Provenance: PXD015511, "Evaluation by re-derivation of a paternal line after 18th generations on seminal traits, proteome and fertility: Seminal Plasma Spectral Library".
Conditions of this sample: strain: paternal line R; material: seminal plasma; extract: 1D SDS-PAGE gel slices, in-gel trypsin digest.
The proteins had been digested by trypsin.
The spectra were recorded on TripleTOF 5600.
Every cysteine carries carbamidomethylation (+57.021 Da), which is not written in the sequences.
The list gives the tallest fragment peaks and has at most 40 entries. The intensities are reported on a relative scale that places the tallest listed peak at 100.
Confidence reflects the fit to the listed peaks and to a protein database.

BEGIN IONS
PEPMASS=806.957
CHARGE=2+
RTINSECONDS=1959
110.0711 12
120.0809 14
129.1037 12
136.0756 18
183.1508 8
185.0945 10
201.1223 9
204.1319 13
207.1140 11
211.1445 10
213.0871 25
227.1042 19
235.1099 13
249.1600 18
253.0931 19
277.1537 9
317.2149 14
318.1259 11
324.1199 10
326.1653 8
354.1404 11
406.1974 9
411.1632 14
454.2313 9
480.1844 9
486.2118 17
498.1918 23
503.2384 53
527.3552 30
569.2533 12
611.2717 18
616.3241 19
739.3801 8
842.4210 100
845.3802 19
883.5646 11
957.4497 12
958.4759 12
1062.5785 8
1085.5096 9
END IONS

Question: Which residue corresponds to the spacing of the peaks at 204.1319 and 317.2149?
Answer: For a gap of 113.0830, the match is leucine or isoleucine (L/I), with residue mass 113.0841.

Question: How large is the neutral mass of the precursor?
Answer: Using (m/z − 1.00728) × 2, the mass is 1611.899 Da.

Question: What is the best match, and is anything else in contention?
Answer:
1) FSISGTHDLKPLLGK (99%)

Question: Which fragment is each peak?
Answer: 110.0711 [imm(H)] | 120.0809 [imm(F)] | 129.1037 [y1-H2O] | 204.1319 [y2] | 207.1140 [a2] | 235.1099 [b2] | 317.2149 [y3] | 354.1404 [THD internal] | 411.1632 [GTHD internal] | 527.3552 [y5] | 845.3802 [b8] | 883.5646 [y8] | 958.4759 [b9]

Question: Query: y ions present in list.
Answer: y2, y3, y5 and y8.